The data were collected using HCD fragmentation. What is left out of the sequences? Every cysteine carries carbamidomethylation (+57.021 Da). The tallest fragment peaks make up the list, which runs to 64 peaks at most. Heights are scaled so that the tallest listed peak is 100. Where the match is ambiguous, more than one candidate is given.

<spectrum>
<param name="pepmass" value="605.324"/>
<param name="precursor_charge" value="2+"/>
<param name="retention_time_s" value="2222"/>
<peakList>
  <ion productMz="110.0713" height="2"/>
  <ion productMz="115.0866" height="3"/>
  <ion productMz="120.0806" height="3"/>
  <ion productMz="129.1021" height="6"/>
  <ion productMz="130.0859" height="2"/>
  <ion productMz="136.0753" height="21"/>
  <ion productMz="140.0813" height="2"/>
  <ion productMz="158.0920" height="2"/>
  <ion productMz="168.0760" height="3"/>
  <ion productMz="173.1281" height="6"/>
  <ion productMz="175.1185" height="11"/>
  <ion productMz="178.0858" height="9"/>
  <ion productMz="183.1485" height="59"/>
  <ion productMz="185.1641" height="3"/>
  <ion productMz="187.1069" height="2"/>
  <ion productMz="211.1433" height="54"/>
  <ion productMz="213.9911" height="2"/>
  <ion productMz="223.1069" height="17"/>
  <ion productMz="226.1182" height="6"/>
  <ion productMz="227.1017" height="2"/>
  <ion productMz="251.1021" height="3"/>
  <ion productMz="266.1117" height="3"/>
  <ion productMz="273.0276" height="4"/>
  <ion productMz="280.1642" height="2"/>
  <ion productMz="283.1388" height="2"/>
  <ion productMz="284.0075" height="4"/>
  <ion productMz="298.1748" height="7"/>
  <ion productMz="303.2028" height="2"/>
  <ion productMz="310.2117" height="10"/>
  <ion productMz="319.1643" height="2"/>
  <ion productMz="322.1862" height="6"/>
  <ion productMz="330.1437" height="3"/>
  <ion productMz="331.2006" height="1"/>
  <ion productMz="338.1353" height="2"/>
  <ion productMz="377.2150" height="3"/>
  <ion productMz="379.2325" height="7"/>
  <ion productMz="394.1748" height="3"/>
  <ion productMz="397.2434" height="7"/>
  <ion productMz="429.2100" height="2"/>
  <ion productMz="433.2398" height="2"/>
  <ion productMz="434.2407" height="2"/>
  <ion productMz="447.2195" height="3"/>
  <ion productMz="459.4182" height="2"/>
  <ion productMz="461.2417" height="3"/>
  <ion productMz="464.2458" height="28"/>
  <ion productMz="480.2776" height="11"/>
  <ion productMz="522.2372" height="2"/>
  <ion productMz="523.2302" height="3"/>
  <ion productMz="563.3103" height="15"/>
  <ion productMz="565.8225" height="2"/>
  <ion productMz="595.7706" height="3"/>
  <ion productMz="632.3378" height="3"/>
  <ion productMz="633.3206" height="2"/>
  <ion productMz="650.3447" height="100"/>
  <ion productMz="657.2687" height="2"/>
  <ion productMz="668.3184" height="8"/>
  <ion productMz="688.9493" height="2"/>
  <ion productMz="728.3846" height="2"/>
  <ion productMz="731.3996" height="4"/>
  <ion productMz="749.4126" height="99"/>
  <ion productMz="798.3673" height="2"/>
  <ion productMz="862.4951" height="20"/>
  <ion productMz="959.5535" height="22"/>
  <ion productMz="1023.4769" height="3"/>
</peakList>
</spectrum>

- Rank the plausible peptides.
  YSPLVSVSTTR, high

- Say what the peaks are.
  650.3447,y6
749.4126,y7
183.1485,int. PL-CO
211.1433,int. PL
464.2458,y4
959.5535,y9
136.0753,imm(Y)
862.4951,y8
223.1069,a2
563.3103,y5
480.2776,y9(2+)
175.1185,y1
310.2117,int. PLV
298.1748,int. SPL
397.2434,int. SPLV
731.3996,y7-H2O
461.2417,b4
632.3378,y6-H2O
447.2195,y4-NH3
251.1021,b2
377.2150,y3
330.1437,b3-H2O
280.1642,int. SPL-H2O
633.3206,y6-NH3
158.0920,y1-NH3
187.1069,int. VS

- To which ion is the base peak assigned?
  The ion at m/z 650.3447 is y6, corresponding to the last 6 residues (SVSTTR), charge 1+.

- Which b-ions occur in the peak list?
  b2 and b4.

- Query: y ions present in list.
  y1, y3, y4, y5, y6, y7, y8 and y9.

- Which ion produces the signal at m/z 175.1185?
  For m/z 175.1185, the assignment is y1: the last residue (R), charge 1+.